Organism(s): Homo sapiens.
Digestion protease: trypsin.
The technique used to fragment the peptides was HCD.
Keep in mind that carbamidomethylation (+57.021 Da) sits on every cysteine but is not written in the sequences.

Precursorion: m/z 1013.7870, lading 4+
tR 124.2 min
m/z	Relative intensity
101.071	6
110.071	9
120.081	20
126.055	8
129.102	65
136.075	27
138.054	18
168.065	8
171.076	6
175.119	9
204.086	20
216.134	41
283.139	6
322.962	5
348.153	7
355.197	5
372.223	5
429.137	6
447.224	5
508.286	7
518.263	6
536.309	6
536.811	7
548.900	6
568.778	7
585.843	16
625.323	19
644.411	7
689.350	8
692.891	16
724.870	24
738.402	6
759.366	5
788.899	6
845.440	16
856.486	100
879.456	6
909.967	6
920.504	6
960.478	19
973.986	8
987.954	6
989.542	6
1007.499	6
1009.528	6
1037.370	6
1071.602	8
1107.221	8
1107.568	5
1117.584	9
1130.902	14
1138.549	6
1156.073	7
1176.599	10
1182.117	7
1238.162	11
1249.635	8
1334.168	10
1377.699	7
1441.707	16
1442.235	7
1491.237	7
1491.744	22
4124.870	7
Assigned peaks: [(175.119, "y1 +R"), (644.411, "y6"), (856.486, "y8 +PD"), (1071.602, "y10 +SK"), (536.309, "y10²⁺"), (585.843, "y11²⁺ +V"), (692.891, "y13²⁺ +VD"), (920.504, "y17²⁺"), (1117.584, "y20²⁺ +EQH"), (1238.162, "y22²⁺ +IQ"), (508.286, "b4"), (879.456, "b7 +EEI"), (1007.499, "b8 +Q"), (568.778, "b9²⁺ +E"), (1249.635, "b10 +L"), (625.323, "b10²⁺"), (1377.699, "b11 +Q"), (689.350, "b11²⁺"), (724.870, "b12²⁺ +A"), (788.899, "b13²⁺ +Q"), (845.440, "b14²⁺ +I"), (973.986, "b16²⁺ +QE"), (1156.073, "b19²⁺ +QHV"), (1334.168, "b22²⁺ +QID"), (216.134, "internal SK"), (101.071, "Imm-Q"), (110.071, "Imm-H"), (536.811, "y10²⁺ 13C")]
First choice: KLHEEEIQELQAQIQEQHVQIDVDVSKPDLTAALR via the M+1 peak
ID confidence: 90%
Runners-up: -
Modifications: none | Elemental formula: C175H288N50O60 | Explained intensity: 50% | From protein: Vimentin (VIM, P08670) | Precursor neutral mass: 4051.119 Da (M+1 peak)